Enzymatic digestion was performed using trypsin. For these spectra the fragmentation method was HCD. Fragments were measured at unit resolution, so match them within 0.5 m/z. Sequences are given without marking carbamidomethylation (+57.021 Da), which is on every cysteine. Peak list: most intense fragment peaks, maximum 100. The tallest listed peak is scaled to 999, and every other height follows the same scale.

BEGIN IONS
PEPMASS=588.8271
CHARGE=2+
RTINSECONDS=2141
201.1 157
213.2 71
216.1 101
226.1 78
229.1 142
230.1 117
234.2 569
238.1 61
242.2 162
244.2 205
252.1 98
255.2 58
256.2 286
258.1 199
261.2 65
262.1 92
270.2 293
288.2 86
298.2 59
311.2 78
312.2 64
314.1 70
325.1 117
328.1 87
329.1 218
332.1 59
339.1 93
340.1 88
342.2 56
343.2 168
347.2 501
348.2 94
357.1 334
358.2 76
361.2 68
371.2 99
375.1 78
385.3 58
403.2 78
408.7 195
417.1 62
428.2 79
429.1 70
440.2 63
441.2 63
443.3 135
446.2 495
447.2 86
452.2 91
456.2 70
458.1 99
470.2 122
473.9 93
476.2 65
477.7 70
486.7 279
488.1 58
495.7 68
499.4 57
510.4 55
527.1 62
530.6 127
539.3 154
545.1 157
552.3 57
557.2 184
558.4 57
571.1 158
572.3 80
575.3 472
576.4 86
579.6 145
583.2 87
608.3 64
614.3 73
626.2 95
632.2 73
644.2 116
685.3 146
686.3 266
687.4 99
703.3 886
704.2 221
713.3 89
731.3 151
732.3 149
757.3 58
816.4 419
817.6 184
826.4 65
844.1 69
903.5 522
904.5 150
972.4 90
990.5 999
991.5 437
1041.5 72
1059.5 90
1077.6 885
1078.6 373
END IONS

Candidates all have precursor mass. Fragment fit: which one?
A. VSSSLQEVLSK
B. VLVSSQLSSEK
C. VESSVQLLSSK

Best fit: A

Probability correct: 99%
Assigned peaks: 990.5 = y9; 703.3 = y6; 1077.6 = y10; 234.2 = y2; 903.5 = y8; 347.2 = y3; 446.2 = y4; 575.3 = y5; 991.5 = y9 iso1; 816.4 = y7; 1078.6 = y10 iso1; 256.2 = b3-H2O; 686.3 = y6-NH3; 704.2 = y6 iso1; 329.1 = y3-H2O; 408.7 = y7^2; 557.2 = y5-H2O; 343.2 = b4-H2O or y6-H2O^2; 539.3 = y10^2; 731.3 = b7; 904.5 = y8 iso1; 579.6 = precursor-H2O^2; 216.1 = y2-H2O; 687.4 = y6-NH3 iso1; 452.2 = y8^2; 1059.5 = y10-H2O; 713.3 = b7-H2O; 576.4 = y5 iso1; 288.2 = y5^2; 447.2 = y4 iso1; 428.2 = y4-H2O; 456.2 = b5-H2O; 495.7 = y9^2; 361.2 = b4; 558.4 = y5-H2O iso1